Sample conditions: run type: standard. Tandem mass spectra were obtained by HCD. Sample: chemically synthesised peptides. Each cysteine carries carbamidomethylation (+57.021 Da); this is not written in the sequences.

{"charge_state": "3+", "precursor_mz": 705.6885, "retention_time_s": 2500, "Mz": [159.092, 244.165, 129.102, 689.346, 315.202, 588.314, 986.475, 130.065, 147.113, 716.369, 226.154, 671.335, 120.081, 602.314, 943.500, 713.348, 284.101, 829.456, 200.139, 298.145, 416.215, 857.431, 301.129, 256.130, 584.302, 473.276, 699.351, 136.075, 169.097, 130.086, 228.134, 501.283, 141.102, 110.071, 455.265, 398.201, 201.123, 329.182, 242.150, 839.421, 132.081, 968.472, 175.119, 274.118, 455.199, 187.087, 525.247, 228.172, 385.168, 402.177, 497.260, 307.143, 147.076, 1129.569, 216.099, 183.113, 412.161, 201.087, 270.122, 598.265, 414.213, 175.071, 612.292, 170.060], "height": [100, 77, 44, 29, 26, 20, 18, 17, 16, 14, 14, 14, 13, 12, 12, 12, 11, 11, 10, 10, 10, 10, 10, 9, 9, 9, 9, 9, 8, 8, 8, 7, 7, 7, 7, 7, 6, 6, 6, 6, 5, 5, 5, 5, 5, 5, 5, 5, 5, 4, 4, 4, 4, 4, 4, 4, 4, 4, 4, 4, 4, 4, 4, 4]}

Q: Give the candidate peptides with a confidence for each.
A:
* SSVKAESPAEWNLQSWAPK, 99%

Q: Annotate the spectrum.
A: 129.102 is y1-H2O, 130.086 is y1-NH3, 141.102 is internal PA-CO, 147.076 is a2, 147.113 is y1, 159.092 is imm. W, 169.097 is internal PA, 175.071 is b2, 200.139 is internal KA, 201.087 is internal AE, 216.099 is internal QS, 226.154 is y2-H2O, 228.134 is b5-H2O^2+, 228.172 is internal VK, 242.150 is internal LQ, 244.165 is y2, 256.130 is b3-H2O, 274.118 is internal SW, 301.129 is internal WN, 315.202 is y3, 329.182 is internal KAE, 402.177 is internal QSW, 414.213 is internal WNL, 416.215 is internal KAES, 455.265 is b5-H2O, 473.276 is b5, 501.283 is y4, 584.302 is b6-H2O, 588.314 is y5, 598.265 is internal PAEWN, 602.314 is b6, 671.335 is b7-H2O, 689.346 is b7, 699.351 is y6-NH3, 716.369 is y6, 829.456 is y7, 839.421 is b9-H2O, 857.431 is b9, 943.500 is y8, 968.472 is b10-H2O, 986.475 is b10, 1129.569 is y9

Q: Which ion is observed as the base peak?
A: The peak at m/z 159.092 is assigned to imm. W, which represents the immonium ion of tryptophan.

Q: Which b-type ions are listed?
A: b2, b5, b6, b7, b9 and b10.

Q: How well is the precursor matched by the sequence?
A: Compared with the calculated m/z (705.6884), the error amounts to +0.2 ppm.